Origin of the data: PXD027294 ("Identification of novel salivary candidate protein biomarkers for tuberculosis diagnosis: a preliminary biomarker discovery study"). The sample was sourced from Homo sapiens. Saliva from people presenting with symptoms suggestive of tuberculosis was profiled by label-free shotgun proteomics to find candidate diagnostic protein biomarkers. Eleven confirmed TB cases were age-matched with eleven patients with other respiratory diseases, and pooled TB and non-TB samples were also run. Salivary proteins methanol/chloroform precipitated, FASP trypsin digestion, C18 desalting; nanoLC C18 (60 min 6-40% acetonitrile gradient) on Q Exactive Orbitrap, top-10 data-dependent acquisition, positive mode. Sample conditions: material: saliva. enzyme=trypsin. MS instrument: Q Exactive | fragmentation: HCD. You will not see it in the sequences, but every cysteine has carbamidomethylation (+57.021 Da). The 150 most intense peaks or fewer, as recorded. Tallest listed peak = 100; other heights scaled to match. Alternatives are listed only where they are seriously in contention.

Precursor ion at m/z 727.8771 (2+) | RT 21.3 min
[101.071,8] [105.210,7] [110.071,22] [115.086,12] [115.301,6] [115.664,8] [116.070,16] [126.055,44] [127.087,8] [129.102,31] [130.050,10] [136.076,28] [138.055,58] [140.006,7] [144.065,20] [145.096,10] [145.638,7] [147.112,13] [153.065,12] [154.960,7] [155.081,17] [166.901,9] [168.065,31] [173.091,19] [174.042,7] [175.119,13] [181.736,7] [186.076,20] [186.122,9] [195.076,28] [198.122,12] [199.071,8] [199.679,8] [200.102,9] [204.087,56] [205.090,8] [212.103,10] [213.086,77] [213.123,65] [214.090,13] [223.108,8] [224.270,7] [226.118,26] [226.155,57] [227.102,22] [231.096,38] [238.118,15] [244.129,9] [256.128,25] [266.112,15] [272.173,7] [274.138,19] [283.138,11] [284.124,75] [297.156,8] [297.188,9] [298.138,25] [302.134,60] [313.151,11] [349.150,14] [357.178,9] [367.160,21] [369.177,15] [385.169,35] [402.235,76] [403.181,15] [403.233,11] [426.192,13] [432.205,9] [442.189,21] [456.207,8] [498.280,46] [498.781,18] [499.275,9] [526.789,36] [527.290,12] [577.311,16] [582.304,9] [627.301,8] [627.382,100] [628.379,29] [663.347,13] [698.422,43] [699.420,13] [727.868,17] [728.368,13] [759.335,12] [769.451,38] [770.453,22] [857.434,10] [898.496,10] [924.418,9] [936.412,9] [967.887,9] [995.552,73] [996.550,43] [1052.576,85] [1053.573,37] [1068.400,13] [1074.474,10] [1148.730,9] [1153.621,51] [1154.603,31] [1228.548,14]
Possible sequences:
- (+42.01)-STATGPEAAPKPSAK | 0.99
Calculated mass: 1453.7413 Da | Error: -1.1 ppm | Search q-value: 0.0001 | Protein match: Epidermal growth factor receptor kinase substrate 8-like protein 1 (EPS8L1, Q8TE68) | Position in protein: 2-16
Explained peaks:
- internal GP-CO, 127.087
- y1-H2O+, 129.102
- b1+, 130.050
- internal TA-CO, 145.096
- y1+, 147.112
- internal GP, 155.081
- internal TA, 173.091
- b2-H2O+, 213.086
- b2-H2O+ isotope, 214.090
- internal PK, 226.155
- internal PE, 227.102
- b2+, 231.096
- internal TGP-H2O, 238.118
- internal TGP, 256.128
- a3+, 274.138
- b3-H2O+, 284.124
- internal PEA, 298.138
- b3+, 302.134
- internal PEAA, 369.177
- b4-H2O+, 385.169
- y4+, 402.235
- b4+, 403.181
- b5-H2O+, 442.189
- y10++, 498.280
- y10++ isotope, 498.781
- y11++, 526.789
- y11++ isotope, 527.290
- y12++, 577.311
- y6+, 627.382
- y6+ isotope, 628.379
- y7+, 698.422
- y7+ isotope, 699.420
- y8+, 769.451
- y8+ isotope, 770.453
- y9+, 898.496
- y10+, 995.552
- y10+ isotope, 996.550
- y11+, 1052.576
- y11+ isotope, 1053.573
- y12+, 1153.621